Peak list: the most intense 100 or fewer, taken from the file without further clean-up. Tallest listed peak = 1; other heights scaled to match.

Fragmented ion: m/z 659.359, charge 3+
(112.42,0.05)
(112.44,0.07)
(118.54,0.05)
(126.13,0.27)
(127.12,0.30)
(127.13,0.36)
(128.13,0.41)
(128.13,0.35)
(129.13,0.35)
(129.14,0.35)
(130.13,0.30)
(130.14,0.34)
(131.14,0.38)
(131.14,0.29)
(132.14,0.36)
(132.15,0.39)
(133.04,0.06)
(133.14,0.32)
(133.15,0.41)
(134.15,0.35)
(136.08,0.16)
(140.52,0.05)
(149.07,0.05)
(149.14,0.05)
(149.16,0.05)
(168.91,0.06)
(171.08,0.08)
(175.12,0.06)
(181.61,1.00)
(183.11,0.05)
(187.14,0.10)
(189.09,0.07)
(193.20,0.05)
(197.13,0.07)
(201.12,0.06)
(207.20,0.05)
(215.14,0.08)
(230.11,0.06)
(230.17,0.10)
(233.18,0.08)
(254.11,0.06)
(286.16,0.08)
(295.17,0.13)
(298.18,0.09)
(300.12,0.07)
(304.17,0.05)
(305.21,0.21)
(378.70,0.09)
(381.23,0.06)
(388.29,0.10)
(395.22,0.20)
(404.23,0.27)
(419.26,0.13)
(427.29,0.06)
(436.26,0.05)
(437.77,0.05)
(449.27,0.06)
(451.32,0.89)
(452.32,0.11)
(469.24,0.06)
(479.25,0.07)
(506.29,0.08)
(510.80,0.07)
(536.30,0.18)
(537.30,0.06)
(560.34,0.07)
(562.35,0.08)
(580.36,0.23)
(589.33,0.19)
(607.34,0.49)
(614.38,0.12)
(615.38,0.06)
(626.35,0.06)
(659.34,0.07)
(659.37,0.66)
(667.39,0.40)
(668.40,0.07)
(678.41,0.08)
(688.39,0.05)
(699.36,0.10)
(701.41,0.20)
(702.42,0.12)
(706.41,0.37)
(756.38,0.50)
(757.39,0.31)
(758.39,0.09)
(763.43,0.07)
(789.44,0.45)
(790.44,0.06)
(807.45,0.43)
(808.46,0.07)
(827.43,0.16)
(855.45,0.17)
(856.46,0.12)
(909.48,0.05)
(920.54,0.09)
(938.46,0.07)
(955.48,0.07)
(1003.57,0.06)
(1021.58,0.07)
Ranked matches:
#1 [TMTpro]-NSTVTLTQC[Carbamidomethyl]SEK[TMTpro], probability 99%
Elemental formula: C70[13C]14H144N18[15N]4O29S | Monoisotopic mass: 1975.0541 Da | Explained intensity: 60% | Backbone bonds with an ion: 11 of 11 | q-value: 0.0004 | Cleavage: one end was not made by the enzyme
Ions assigned: 126.13 tag reporter; 127.12 tag reporter; 127.13 tag reporter; 128.13 tag reporter; 128.13 tag reporter; 129.13 tag reporter; 129.14 tag reporter; 130.13 tag reporter; 130.14 tag reporter; 131.14 tag reporter; 131.14 tag reporter; 132.14 tag reporter; 132.15 tag reporter; 133.04 imm. C(cam); 133.14 tag reporter; 133.15 tag reporter; 134.15 tag reporter; 305.21 tag ion; 419.26 b1; 451.32 y1; 452.32 y1 M+1; 469.24 y5-H2O^2; 506.29 b2; 562.35 y2-H2O; 580.36 y2; 589.33 b3-H2O; 607.34 b3; 667.39 y3; 668.40 y3 M+1; 678.41 a4; 688.39 b4-H2O; 706.41 b4; 789.44 b5-H2O; 790.44 b5-H2O M+1; 807.45 b5; 808.46 b5 M+1; 827.43 y4; 920.54 b6; 938.46 y5-NH3; 955.48 y5; 1003.57 b7-H2O; 1021.58 b7

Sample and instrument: This one is from Homo sapiens. The proteins underwent trypsin digestion. The fragmentation method was HCD, and the measurements were made on Orbitrap Eclipse.